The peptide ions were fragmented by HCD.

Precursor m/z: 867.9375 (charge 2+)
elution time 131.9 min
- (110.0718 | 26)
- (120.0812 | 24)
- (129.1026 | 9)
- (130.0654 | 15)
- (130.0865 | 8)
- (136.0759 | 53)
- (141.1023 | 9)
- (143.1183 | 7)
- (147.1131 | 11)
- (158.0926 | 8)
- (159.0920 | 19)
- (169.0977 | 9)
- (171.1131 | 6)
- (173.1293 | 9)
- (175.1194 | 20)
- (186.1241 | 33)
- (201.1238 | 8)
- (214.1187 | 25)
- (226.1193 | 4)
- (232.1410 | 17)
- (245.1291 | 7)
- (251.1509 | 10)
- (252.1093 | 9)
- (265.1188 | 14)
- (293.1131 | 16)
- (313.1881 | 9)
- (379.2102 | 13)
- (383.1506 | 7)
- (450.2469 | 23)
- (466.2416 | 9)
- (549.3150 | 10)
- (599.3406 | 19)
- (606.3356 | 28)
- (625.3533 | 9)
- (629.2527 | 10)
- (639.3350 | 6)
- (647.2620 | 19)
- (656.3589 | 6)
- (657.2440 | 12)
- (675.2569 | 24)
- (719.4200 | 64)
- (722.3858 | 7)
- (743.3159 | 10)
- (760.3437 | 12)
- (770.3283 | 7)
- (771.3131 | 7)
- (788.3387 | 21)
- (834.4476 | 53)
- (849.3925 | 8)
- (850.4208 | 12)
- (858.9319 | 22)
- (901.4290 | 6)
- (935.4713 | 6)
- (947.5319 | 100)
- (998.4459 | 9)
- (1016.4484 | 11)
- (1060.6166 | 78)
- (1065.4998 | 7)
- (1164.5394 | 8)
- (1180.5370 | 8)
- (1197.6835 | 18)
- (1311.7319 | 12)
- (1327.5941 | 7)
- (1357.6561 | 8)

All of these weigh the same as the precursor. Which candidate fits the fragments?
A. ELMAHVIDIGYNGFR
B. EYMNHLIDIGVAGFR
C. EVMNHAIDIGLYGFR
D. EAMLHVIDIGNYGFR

Pick B, EYMNHLIDIGVAGFR.

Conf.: 0.99
Interpreted peaks: Imm-H (110.07); Imm-F (120.08); Imm-Y (136.08); internal IG-CO (143.12); y1-NH3 (158.09); internal IG (171.11); y1 (175.12); internal HL (251.15); internal NH (252.11); a2 (265.12); b2 (293.11); y3 (379.21); internal MNH (383.15); y4 (450.25); y5 (549.32); y11^2+ (599.34); y6 (606.34); a5 (647.26); y12^2+ (656.36); b5-H2O (657.24); b5 (675.26); y7 (719.42); a6 (760.34); b6-H2O (770.33); b6-NH3 (771.31); b6 (788.34); y8 (834.45); p-H2O^2+ (858.93); b7 (901.43); y9 (947.53); b8-H2O (998.45); b8 (1016.45); y10 (1060.62); y11 (1197.68)